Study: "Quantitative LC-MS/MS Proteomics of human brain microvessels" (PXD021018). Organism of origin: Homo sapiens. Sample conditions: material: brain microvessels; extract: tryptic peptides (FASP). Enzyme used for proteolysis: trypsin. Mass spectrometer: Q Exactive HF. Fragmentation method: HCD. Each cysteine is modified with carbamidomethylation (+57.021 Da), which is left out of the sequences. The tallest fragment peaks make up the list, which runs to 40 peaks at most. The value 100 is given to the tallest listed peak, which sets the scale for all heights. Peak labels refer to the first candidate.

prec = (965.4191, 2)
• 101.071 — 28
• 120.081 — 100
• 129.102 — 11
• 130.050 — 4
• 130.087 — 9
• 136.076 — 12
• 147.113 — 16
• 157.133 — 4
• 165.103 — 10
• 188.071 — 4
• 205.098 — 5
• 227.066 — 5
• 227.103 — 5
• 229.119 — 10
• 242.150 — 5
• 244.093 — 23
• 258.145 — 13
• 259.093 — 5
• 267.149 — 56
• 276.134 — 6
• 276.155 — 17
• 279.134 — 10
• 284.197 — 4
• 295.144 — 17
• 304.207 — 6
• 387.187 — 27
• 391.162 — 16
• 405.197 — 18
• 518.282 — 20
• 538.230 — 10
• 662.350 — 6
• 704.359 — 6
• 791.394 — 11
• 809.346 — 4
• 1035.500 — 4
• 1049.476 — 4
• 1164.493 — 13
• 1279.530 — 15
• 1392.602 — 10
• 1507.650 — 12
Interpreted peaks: 147.11 (y1); 276.16 (y2); 405.20 (y3); 518.28 (y4); 704.36 (y5); 791.39 (y6); 1049.48 (y8); 1279.53 (y10); 1507.65 (y12); 295.14 (b2); 538.23 (b4); 129.10 (y1-H2O); 130.09 (y1-NH3); 258.15 (y2-H2O); 387.19 (y3-H2O); 809.35 (y13-H2O++); 267.15 (a2); 229.12 (int. DL); 244.09 (int. QD); 259.09 (int. EE); 276.13 (int. FQ); 391.16 (int. FQD); 101.07 (imm Q); 120.08 (imm F)
Candidate: FFQDLDDEESWIEEK
P(correct): 99%
Alternatives: none
Modifications: none
Intensity explained: 81%
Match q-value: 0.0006
Source protein: Spectrin alpha chain, erythrocytic 1 (SPTA1, P02549)
Location: 1718-1732
Species: Homo sapiens
Observed mass: 1928.824 Da
Termini: one end was not made by the enzyme